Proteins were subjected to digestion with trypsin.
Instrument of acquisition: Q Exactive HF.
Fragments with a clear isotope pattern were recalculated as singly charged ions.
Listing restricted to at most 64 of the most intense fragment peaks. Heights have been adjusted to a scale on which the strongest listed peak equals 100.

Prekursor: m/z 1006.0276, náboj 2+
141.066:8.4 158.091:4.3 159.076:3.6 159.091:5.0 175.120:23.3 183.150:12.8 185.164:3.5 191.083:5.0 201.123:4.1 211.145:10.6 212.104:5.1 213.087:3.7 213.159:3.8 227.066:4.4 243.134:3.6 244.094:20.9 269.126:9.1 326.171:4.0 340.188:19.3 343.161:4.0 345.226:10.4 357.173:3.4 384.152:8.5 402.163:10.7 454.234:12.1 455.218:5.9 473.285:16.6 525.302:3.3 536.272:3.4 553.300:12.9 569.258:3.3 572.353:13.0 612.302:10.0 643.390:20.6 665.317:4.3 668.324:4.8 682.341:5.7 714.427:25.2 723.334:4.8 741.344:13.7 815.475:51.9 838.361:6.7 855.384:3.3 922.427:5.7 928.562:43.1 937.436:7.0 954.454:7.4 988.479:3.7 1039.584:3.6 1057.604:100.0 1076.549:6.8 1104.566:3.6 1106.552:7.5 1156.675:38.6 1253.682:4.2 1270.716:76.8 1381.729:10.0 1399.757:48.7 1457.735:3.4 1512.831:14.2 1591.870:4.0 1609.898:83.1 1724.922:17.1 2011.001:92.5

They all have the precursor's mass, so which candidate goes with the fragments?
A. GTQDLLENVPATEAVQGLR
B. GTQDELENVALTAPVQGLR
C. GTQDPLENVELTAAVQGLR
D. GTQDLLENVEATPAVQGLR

C = GTQDPLENVELTAAVQGLR.

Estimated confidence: 99%
Peaks accounted for:
- 175.120: y1
- 345.226: y3
- 473.285: y4
- 572.353: y5
- 643.390: y6
- 714.427: y7
- 815.475: y8
- 928.562: y9
- 1057.604: y10
- 1156.675: y11
- 1270.716: y12
- 1399.757: y13
- 1512.831: y14
- 1609.898: y15
- 1724.922: y16
- 159.076: b2
- 402.163: b4
- 612.302: b6
- 741.344: b7
- 855.384: b8
- 954.454: b9
- 158.091: y1-NH3
- 1039.584: y10-H2O
- 1253.682: y12-NH3
- 141.066: b2-H2O
- 269.126: b3-H2O
- 384.152: b4-H2O
- 723.334: b7-H2O
- 838.361: b8-NH3
- 937.436: b9-NH3
- 183.150: int. PL-CO
- 211.145: int. PL
- 213.087: int. DP
- 243.134: int. LE
- 244.094: int. QD
- 326.171: int. DPL
- 340.188: int. PLE
- 343.161: int. ENV
- 454.234: int. QDPL
- 455.218: int. DPLE
- 553.300: int. PLENV
- 682.341: int. PLENVE